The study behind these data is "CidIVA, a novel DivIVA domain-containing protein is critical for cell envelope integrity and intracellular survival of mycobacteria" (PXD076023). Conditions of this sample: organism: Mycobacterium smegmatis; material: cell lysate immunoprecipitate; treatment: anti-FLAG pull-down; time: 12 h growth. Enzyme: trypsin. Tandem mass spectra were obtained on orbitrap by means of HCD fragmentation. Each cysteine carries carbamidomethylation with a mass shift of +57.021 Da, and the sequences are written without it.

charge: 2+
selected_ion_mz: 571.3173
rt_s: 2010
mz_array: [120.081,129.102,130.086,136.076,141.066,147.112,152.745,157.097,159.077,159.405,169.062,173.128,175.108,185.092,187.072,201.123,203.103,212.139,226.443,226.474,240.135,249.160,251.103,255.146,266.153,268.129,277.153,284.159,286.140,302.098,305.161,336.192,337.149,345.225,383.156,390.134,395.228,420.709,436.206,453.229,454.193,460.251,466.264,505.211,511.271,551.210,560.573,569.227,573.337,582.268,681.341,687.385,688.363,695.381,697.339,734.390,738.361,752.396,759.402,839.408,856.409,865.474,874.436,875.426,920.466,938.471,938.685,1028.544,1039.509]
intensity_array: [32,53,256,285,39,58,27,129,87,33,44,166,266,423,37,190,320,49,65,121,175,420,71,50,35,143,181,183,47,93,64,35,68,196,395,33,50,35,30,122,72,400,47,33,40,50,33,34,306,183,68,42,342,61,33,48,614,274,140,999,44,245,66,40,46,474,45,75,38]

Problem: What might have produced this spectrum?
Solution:
1. IYLGGTAATFK (confidence 99%)

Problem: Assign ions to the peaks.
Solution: 120.081 = immonium F, 129.102 = y1-H2O, 130.086 = y1-NH3, 136.076 = immonium Y, 147.112 = y1, 249.160 = a2, 277.153 = b2, 395.228 = y3, 466.264 = y4, 695.381 = y7, 734.390 = y8-H2O, 752.396 = y8, 865.474 = y9, 1028.544 = y10

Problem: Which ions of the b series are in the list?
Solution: b2.

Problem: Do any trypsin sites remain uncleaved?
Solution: Missed cleavages: none.

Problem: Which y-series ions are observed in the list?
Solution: y1, y3, y4, y7, y8, y9 and y10.